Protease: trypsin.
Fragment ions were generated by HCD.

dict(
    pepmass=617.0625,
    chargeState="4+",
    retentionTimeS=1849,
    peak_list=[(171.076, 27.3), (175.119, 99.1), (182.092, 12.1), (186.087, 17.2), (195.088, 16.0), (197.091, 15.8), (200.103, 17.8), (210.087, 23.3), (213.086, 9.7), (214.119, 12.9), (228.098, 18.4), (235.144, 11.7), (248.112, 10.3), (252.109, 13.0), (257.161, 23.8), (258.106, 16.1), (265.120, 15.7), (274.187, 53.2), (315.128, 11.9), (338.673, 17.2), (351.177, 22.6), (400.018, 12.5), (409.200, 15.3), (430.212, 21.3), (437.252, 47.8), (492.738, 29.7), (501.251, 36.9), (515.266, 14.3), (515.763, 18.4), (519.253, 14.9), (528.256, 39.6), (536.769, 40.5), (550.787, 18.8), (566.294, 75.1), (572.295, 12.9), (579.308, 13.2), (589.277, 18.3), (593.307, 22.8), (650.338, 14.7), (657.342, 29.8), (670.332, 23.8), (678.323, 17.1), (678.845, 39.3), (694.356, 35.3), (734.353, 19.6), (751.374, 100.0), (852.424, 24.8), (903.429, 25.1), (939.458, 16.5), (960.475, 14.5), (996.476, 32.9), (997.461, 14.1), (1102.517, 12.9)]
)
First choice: VNHGDLK[+43.0058]HGAIGGGIGSTGQEYVR - 0.85
Molecular formula: C104H165N35O35
Calculated mass: 2464.2207 Da
Precursor mass error: +0.1 ppm
Intensity explained: 70%
Bonds covered: 16 of 23
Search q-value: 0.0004
Observed mass: 2464.221 Da
Order not fixed by the main ion series: V1-N2, G4-G9
Peak labels: [(175.119, "y1"), (186.087, "internal-GQ"), (195.088, "internal-HG"), (197.091, "b2-NH3"), (214.119, "b2"), (252.109, "internal-NH"), (257.161, "y2-NH3"), (258.106, "internal-QE"), (274.187, "y2"), (315.128, "internal-GQE"), (338.673, "y5-H2O^2"), (351.177, "b3"), (437.252, "y3"), (492.738, "b9-NH3^2"), (501.251, "b9^2"), (528.256, "b10-NH3^2"), (536.769, "b10^2"), (566.294, "y4"), (572.295, "b18^3"), (593.307, "b11^2"), (650.338, "b13^2"), (670.332, "b14-NH3^2"), (678.845, "b14^2"), (694.356, "y5"), (734.353, "y6-NH3"), (751.374, "y6"), (852.424, "y7"), (939.458, "y8"), (996.476, "y9")]